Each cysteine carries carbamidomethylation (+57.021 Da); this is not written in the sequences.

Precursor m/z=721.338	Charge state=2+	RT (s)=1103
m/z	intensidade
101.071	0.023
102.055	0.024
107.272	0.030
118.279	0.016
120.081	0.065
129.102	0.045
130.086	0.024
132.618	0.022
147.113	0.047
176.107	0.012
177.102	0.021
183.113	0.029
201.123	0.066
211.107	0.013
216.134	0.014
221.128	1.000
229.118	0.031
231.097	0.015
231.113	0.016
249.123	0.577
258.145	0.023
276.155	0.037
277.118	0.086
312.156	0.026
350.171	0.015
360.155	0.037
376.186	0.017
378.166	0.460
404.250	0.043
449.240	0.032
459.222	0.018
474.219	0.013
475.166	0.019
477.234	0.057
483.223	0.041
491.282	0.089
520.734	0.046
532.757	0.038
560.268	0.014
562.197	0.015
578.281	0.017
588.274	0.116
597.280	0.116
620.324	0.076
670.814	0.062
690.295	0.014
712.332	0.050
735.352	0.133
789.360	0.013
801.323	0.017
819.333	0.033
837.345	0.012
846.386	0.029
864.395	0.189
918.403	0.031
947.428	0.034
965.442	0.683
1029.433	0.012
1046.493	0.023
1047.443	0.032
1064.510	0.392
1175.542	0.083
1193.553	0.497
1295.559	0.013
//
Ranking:
* TFEVTEDESKEK, probability 99%
Modifications: none | Chemical formula: C61H96N14O26 | Monoisotopic mass: 1440.6620 Da | Share of listed intensity explained: 94% | Measured neutral mass: 1440.661 Da | Stretches of unproven order: none
Fragment ions: {"102.055": "imm E", "120.081": "imm F", "129.102": "y1-H2O", "130.086": "y1-NH3", "147.113": "y1", "183.113": "internal-VT-H2O", "201.123": "internal-VT", "211.107": "internal-EV-H2O", "216.134": "internal-SK", "221.128": "a2", "229.118": "internal-EV", "231.097": "internal-TE", "231.113": "b2-H2O", "249.123": "b2", "258.145": "y2-H2O", "276.155": "y2", "277.118": "internal-FE", "350.171": "a3", "360.155": "b3-H2O", "376.186": "internal-FEV", "378.166": "b3", "404.250": "y3", "449.240": "a4", "459.222": "b4-H2O", "474.219": "y8-H2O²⁺", "475.166": "internal-TEDE", "477.234": "b4", "483.223": "y8²⁺", "491.282": "y4", "532.757": "y9²⁺", "560.268": "b5-H2O", "578.281": "b5", "588.274": "y10-H2O²⁺", "597.280": "y10²⁺", "620.324": "y5", "670.814": "y11²⁺", "712.332": "precursor-H2O²⁺", "735.352": "y6", "846.386": "y7-H2O", "864.395": "y7", "947.428": "y8-H2O", "965.442": "y8", "1046.493": "y9-H2O", "1064.510": "y9", "1175.542": "y10-H2O", "1193.553": "y10", "1295.559": "b11"}

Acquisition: Peptides were produced with trypsin as the protease. Acquisition: HCD on Orbitrap Exploris 480.